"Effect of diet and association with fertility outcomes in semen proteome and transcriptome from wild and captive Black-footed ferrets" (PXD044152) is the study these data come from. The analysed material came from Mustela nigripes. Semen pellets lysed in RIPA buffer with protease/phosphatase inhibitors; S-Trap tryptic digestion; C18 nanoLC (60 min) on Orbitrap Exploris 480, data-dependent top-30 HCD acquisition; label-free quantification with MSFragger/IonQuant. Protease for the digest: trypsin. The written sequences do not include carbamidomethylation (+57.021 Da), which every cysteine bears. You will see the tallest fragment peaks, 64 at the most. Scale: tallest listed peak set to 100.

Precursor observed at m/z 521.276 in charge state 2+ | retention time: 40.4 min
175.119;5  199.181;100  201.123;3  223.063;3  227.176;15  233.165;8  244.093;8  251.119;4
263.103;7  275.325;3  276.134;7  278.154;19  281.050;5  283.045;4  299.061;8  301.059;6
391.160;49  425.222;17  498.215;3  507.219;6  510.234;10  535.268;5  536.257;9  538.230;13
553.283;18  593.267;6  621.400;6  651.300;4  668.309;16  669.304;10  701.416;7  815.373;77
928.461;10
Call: LIFDQFMK (confidence 99%)
Molecular formula: C50H76N10O12S
Calculated mass: 1040.5365 Da
Backbone bonds with an ion: 6 of 7
Observed mass: 1040.537 Da
Fragment ions: 199.181 -> a2, 227.176 -> b2, 244.093 -> internal-DQ, 263.103 -> internal-FD, 276.134 -> internal-QF, 278.154 -> y2, 391.160 -> internal-FDQ, 425.222 -> y3, 535.268 -> y4-18, 536.257 -> y4-17, 538.230 -> internal-FDQF, 553.283 -> y4, 668.309 -> y5, 815.373 -> y6, 928.461 -> y7